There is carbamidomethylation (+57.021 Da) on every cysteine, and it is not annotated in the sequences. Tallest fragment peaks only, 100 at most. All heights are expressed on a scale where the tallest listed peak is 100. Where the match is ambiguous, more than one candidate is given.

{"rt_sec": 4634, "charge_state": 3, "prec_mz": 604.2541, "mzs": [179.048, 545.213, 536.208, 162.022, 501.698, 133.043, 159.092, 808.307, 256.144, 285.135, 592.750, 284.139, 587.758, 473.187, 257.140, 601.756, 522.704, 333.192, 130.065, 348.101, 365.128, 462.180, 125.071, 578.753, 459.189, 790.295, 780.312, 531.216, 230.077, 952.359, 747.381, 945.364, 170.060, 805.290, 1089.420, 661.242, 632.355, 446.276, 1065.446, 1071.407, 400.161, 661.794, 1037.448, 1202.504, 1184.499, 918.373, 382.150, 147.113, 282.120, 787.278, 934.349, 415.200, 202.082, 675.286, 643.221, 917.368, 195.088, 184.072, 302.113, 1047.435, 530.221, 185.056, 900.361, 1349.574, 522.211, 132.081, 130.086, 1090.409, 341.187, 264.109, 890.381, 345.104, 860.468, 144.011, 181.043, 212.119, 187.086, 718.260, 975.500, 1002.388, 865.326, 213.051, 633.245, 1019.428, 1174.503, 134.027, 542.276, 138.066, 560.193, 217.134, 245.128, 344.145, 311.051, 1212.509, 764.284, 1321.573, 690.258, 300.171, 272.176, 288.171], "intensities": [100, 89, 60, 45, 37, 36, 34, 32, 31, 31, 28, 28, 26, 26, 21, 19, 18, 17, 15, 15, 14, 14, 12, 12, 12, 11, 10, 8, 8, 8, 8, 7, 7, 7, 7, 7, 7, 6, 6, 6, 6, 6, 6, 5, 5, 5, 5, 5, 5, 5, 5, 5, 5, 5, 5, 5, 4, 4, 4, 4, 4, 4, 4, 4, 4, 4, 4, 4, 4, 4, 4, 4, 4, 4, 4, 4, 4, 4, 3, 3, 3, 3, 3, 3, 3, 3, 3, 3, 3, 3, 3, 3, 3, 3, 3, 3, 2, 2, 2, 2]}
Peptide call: HFDCTFHGSIFPWC (secure)
Modifications: only the fixed ones
Calculated mass: 1809.7392 Da
Precursor mass error: +0.7 ppm
Share of listed intensity explained: 65%
Bonds covered: 12 of 13
Measured neutral mass: 1809.740 Da
Cleavage: one end was not made by the enzyme
Stretches of unproven order: H1-F2
Fragment matches: 179.048 is y1, 365.128 is y2, 462.180 is y3, 285.135 is b2, 400.161 is b3, 560.193 is b4, 661.242 is b5, 808.307 is b6, 945.364 is b7, 473.187 is b7²⁺, 1002.388 is b8, 501.698 is b8²⁺, 1089.420 is b9, 545.213 is b9²⁺, 1202.504 is b10, 601.756 is b10²⁺, 1349.574 is b11, 675.286 is b11²⁺, 382.150 is b3-H2O, 790.295 is b6-H2O, 1071.407 is b9-H2O, 536.208 is b9-H2O²⁺, 1184.499 is b10-H2O, 592.750 is b10-H2O²⁺, 257.140 is a2, 633.245 is a5, 780.312 is a6, 917.368 is a7, 1174.503 is a10, 1321.573 is a11, 195.088 is internal HG, 217.134 is internal FP-CO, 245.128 is internal FP, 256.144 is internal PW-CO, 264.109 is internal HGS-H2O, 282.120 is internal HGS, 284.139 is internal PW, 133.043 is immonium C(cam), 159.092 is immonium W, 918.373 is a7 13C

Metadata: Species: Ovis aries. The sample: strain: hair sheep. Enzyme used for proteolysis: trypsin. Acquisition instrument: Q Exactive Plus.